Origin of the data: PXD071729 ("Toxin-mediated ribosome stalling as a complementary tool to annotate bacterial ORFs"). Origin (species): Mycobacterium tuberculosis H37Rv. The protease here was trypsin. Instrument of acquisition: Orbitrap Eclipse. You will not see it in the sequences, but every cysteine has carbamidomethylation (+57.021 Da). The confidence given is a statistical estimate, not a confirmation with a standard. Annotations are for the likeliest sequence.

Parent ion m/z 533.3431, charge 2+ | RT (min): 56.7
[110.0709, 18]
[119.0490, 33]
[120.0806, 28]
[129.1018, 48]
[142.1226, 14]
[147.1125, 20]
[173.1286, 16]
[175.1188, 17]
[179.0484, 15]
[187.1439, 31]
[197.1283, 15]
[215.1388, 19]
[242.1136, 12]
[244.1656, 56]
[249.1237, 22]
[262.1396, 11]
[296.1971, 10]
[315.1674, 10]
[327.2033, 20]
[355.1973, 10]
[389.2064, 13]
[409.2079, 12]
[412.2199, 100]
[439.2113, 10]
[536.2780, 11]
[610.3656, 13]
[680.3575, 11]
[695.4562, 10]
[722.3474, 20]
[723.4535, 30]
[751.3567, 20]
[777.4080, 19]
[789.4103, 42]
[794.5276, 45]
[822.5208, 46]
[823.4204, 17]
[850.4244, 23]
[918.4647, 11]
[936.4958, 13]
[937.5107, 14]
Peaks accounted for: 244.1656 -> y2; 129.1018 -> y1-H2O; 822.5208 -> b8; 794.5276 -> a8; 723.4535 -> b7; 147.1125 -> y1; 610.3656 -> b6; 695.4562 -> a7
Proposed sequence: RTVVPGIVPK 0.90
Cleavages seen: 4 of 9; Species: Mycobacterium tuberculosis; Residues the ladder does not order: R1-G6